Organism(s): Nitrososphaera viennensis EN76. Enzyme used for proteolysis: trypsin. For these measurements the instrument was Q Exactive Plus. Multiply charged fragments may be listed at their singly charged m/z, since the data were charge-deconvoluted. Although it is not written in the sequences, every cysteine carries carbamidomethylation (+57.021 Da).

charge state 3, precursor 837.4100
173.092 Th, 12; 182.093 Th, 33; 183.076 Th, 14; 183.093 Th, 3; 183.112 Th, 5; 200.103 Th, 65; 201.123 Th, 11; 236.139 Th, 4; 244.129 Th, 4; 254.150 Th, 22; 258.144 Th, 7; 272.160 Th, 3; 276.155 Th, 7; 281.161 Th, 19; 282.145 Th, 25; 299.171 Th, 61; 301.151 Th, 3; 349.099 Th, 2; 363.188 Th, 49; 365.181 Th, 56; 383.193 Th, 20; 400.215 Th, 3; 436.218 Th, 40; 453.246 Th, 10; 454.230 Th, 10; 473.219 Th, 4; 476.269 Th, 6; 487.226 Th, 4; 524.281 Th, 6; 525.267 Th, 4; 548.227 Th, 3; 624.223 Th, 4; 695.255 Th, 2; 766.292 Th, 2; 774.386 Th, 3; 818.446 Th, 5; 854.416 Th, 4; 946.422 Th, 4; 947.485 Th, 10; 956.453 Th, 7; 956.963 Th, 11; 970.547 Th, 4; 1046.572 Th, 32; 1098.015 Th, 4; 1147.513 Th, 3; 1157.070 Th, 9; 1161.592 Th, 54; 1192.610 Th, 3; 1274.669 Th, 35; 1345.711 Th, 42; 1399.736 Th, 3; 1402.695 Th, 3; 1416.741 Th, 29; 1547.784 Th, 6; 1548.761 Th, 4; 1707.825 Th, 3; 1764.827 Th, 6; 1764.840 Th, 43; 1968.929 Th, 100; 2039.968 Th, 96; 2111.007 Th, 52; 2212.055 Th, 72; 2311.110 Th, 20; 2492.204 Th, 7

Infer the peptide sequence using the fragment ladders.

The precursor m/z of 837.4100 at charge 3+ translates to a neutral mass of 2509.208 Da.

y ions in order from the C-terminus, measured from water plus a proton (19.018):
y2 276.155: +257.137 = maybe E + K, or R + T; order not shown
y3 363.188: +87.033 = S
y4 476.269: +113.081 = L/I
y6 818.446: +342.177 = maybe R + W; order not shown
y7 947.485: +129.039 = E
y8 1046.572: +99.087 = V
y9 1161.592: +115.020 = D
y10 1274.669: +113.077 = L/I
y11 1345.711: +71.042 = A
y12 1416.741: +71.030 = A
y13 1547.784: +131.043 = M
y14 1707.825: +160.041 = C(+57.02)
y15 1764.840: +57.015 = G
y17 1968.929: +204.089 = maybe F + G; order not shown
y18 2039.968: +71.039 = A
y19 2111.007: +71.039 = A
y20 2212.055: +101.048 = T
y21 2311.110: +99.055 = V
Difference between MH+ and the last y ion: 199.11 = maybe A + Q; order not shown

Here is the b series, read from the N-terminus and starting from a proton (1.007):
b2 200.103: +199.096 = maybe A + Q; order not shown
b3 299.171: +99.068 = V
b4 400.215: +101.044 = T

Together the steps give <199.096>VTAA<204.089>GCMAALDVE<342.177>LS<257.137>, with each open stretch written as its mass. Read L as L or I.

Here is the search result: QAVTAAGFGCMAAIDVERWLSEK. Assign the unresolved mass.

199.096 Da is QA, whose residues add up to 199.096.
204.089 Da is GF, whose residues add up to 204.090.
342.177 Da is RW, whose residues add up to 342.180.
257.137 Da is EK, whose residues add up to 257.138.
Total: 2509.209 Da calculated, 2509.208 Da from the precursor.

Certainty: near certain
Assigned peaks: 1968.929 (y(17)), 2039.968 (y(18)), 2212.055 (y(20)), 200.103 (b(2)), 299.171 (b(3)), 1161.592 (y(9)), 2111.007 (y(19)), 363.188 (y(3)), 1764.840 (y(15)), 1345.711 (y(11)), 1274.669 (y(10)), 182.093 (b(2)-18), 1046.572 (y(8)), 1416.741 (y(12)), 282.145 (b(3)-17), 254.150 (int AVT-18), 2311.110 (y(21)), 383.193 (b(4)-17), 281.161 (b(3)-18), 183.076 (b(2)-17), 173.092 (y(3)-18^2), 956.963 (y(16)^2 M+1), 201.123 (int VT), 454.230 (b(5)-17), 453.246 (b(5)-18), 947.485 (y(7)), 956.453 (y(16)^2), 276.155 (y(2)), 258.144 (y(2)-18), 476.269 (y(4)), 1547.784 (y(13)), 524.281 (b(6)-18), 818.446 (y(6)), 183.112 (int VT-18), 525.267 (b(6)-17), 854.416 (y(14)^2), 946.422 (b(10)-17), 1098.015 (y(20)-17^2), 244.129 (int TAA), 1707.825 (y(14)), 272.160 (int AVT), 1399.736 (y(12)-17), 400.215 (b(4)), 1147.513 (b(12)-18), 301.151 (int TAAG), 774.386 (y(13)^2), 349.099 (int GCM)